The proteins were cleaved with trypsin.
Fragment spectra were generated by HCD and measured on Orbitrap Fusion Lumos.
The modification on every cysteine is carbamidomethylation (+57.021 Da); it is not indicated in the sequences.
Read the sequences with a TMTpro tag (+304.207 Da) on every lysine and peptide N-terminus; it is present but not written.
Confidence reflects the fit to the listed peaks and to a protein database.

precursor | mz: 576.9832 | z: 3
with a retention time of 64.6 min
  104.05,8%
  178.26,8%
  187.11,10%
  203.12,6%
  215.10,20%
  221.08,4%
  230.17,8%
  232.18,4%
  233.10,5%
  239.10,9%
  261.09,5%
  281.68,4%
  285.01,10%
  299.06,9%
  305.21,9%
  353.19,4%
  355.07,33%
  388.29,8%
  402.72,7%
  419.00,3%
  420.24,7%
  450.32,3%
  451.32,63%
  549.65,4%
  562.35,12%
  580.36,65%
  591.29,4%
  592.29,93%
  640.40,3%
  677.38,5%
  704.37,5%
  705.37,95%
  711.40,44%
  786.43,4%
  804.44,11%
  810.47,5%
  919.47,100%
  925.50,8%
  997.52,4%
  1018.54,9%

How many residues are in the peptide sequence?
It contains 10 residues.

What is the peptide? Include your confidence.
1. DGDIVDVMEK | 0.99

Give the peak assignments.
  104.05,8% immonium M
  178.26,8% ?
  187.11,10% VD-CO internal
  203.12,6% ?
  215.10,20% VD internal
  221.08,4% ?
  230.17,8% ?
  232.18,4% ?
  233.10,5% ME-CO internal
  239.10,9% ?
  261.09,5% ME internal
  281.68,4% y2-H2O++
  285.01,10% ?
  299.06,9% ?
  305.21,9% cleaved tag
  353.19,4% ?
  355.07,33% ?
  388.29,8% ?
  402.72,7% ?
  419.00,3% ?
  420.24,7% b1
  450.32,3% ?
  451.32,63% y1
  549.65,4% ?
  562.35,12% y2-H2O
  580.36,65% y2
  591.29,4% ?
  592.29,93% b3
  640.40,3% ?
  677.38,5% a4
  704.37,5% ?
  705.37,95% b4
  711.40,44% y3
  786.43,4% b5-H2O
  804.44,11% b5
  810.47,5% y4
  919.47,100% b6
  925.50,8% y5
  997.52,4% ?
  1018.54,9% b7

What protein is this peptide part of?
Sorbin and SH3 domain-containing protein 1 (Sorbs1, Q62417), residues 1252 to 1261.

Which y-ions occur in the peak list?
y1, y2, y3, y4 and y5.

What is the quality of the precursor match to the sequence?
The calculated m/z equals 576.9826; accordingly, the error equals +1.0 ppm.

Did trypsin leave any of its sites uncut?
None present.